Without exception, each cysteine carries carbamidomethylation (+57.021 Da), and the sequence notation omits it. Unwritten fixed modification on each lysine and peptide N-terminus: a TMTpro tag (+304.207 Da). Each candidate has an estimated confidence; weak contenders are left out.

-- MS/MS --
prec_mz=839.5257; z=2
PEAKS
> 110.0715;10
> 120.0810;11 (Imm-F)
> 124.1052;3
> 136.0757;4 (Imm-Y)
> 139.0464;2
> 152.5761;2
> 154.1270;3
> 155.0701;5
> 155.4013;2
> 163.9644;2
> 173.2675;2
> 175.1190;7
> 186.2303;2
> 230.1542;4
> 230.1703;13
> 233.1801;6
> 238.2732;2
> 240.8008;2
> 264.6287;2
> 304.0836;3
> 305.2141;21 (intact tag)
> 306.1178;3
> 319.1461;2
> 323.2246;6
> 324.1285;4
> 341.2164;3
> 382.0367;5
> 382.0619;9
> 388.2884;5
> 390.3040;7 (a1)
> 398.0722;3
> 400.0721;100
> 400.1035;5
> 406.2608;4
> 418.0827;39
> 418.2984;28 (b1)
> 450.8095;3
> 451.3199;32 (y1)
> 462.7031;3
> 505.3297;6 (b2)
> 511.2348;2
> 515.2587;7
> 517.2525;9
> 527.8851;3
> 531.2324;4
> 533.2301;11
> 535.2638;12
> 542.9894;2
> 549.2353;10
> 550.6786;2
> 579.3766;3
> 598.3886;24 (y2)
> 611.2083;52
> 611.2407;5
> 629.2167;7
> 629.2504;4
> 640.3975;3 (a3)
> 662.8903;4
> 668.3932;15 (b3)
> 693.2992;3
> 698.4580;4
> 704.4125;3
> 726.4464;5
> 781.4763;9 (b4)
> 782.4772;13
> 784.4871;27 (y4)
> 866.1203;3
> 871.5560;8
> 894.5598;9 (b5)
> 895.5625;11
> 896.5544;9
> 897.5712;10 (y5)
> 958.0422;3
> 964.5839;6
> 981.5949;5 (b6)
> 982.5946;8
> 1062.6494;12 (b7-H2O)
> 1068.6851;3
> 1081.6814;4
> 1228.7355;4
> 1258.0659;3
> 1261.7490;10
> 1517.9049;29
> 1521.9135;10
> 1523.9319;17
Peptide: ISYLLSVFK (prob. 0.99)
Mods: only the fixed ones
Formula: C69[13C]14H134N12[15N]4O19
Intensity explained: 28%
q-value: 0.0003
Protein match: Inositol 1,4,5-trisphosphate receptor (ITPR3, A0A9F2R233)
Protein positions: 986-994

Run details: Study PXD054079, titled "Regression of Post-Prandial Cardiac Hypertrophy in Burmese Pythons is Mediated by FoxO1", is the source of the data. The sample comes from Python bivittatus. The sample: material: heart ventricle tissue; mixed: pooled feeding timepoints (TMT multiplex). The proteins had been digested by trypsin. MS used: Q Exactive HF-X. These are deconvoluted peaks, so an ion of higher charge, the precursor included, can appear at its 1+ m/z.